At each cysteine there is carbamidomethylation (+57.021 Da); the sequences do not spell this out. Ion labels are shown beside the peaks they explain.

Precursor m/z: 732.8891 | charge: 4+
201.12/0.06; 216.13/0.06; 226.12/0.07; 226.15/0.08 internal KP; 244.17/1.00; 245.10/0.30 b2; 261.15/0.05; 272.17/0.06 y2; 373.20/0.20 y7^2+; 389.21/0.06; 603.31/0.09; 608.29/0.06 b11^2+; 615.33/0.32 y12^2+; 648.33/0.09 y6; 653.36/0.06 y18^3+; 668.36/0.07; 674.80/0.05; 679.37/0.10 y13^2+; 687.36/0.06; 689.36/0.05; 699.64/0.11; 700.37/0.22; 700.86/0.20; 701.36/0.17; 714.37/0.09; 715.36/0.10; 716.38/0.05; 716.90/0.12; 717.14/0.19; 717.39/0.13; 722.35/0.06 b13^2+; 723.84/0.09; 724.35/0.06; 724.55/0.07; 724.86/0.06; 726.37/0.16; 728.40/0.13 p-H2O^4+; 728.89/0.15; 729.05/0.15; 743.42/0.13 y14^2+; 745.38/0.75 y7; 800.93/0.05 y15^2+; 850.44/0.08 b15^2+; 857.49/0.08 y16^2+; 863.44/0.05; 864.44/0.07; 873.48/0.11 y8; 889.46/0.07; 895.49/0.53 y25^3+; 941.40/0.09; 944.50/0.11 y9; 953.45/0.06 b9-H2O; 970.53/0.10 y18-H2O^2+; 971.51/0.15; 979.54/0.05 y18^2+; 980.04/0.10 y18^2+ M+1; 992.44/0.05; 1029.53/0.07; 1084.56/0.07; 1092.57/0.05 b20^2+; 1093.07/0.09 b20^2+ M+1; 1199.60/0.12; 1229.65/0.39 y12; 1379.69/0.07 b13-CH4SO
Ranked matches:
- PM[+15.9949]PSRPSTTPFIDKKPTSAKPSSTTPR, 0.90
Mods: oxidation on M2
Molecular formula: C127H210N36O41S
Theoretical neutral mass: 2927.5175 Da
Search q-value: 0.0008
Taxon: Homo sapiens
Precursor neutral mass: 2927.527 Da
Peptide ends: one end was not made by the enzyme
Residues whose order the peaks leave open: P1-M2, P3-T9, P10-F11, P16-S18, S22-T25, P26-R27

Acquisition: The sample derives from Homo sapiens. The sample: material: cells; extract: anti-Flag immunoprecipitation. Enzyme used for proteolysis: trypsin. MS instrument: Q Exactive HF | fragmentation: HCD.